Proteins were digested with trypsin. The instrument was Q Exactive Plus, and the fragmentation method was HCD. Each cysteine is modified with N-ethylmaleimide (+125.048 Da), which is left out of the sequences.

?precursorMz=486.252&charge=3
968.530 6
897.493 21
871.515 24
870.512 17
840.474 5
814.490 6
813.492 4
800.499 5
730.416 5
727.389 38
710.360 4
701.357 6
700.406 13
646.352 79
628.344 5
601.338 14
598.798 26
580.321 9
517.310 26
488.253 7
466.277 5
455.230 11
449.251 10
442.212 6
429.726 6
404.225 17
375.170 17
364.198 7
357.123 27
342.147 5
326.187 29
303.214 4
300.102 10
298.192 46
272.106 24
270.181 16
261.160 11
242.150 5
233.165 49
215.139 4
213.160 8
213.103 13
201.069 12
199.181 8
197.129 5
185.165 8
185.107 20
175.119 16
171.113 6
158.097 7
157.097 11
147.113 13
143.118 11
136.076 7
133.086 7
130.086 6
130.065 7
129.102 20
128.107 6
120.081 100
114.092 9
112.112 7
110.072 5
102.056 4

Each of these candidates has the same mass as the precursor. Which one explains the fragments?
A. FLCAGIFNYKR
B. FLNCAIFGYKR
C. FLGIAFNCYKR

Option A. Matched b and y fragment ions: 12 for A, 5 for B and 5 for C.

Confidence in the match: 99%
Marked peaks:
175.12,y1+
303.21,y2+
466.28,y3+
580.32,y4+
727.39,y5+
364.20,y5++
840.47,y6+
897.49,y7+
449.25,y7++
968.53,y8+
598.80,y9++
261.16,b2+
710.36,y5-NH3+
233.17,a2+
242.15,int. AGI
357.12,int. CAG
120.08,imm(F)
136.08,imm(Y)
Probably co-isolated: VGLVLLCK/2 at m/z 485.29, with y1+ 147.11, b2+ 157.10, b3+ 270.18, y2+ 375.17, y3+ 488.25, y4+ 601.34, y5+ 700.41, y6+ 813.49, y7+ 870.51